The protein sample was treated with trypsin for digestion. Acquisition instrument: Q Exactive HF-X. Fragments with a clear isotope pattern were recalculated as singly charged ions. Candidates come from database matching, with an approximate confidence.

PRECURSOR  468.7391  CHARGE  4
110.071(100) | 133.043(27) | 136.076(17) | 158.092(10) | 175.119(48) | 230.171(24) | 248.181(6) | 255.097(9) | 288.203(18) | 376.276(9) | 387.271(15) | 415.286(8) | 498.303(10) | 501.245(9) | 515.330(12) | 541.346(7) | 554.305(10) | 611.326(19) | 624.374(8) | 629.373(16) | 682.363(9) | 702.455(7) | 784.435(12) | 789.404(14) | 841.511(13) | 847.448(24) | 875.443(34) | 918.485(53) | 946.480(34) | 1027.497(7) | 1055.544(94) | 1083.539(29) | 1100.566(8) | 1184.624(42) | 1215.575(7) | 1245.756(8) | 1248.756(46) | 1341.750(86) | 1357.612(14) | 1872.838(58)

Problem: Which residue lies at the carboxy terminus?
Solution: The residue is arginine (R).

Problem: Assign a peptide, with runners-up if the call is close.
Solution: [+229.1629]-RTPMC[+57.0215]AHC[+57.0215]NQVIR 0.99

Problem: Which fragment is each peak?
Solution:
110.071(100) [imm. H] | 133.043(27) [imm. C(cam)] | 136.076(17) [n/a] | 158.092(10) [y1-NH3] | 175.119(48) [y1] | 230.171(24) [whole tag] | 248.181(6) [n/a] | 255.097(9) [n/a] | 288.203(18) [y2] | 376.276(9) [n/a] | 387.271(15) [y3] | 415.286(8) [n/a] | 498.303(10) [y4-NH3] | 501.245(9) [n/a] | 515.330(12) [y4] | 541.346(7) [n/a] | 554.305(10) [n/a] | 611.326(19) [n/a] | 624.374(8) [n/a] | 629.373(16) [y5] | 682.363(9) [n/a] | 702.455(7) [n/a] | 784.435(12) [n/a] | 789.404(14) [y6] | 841.511(13) [n/a] | 847.448(24) [a5] | 875.443(34) [b5] | 918.485(53) [a6] | 946.480(34) [b6] | 1027.497(7) [n/a] | 1055.544(94) [a7] | 1083.539(29) [b7] | 1100.566(8) [n/a] | 1184.624(42) [n/a] | 1215.575(7) [n/a] | 1245.756(8) [n/a] | 1248.756(46) [n/a] | 1341.750(86) [n/a] | 1357.612(14) [b9] | 1872.838(58) [n/a]

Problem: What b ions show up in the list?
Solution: b5, b6, b7 and b9.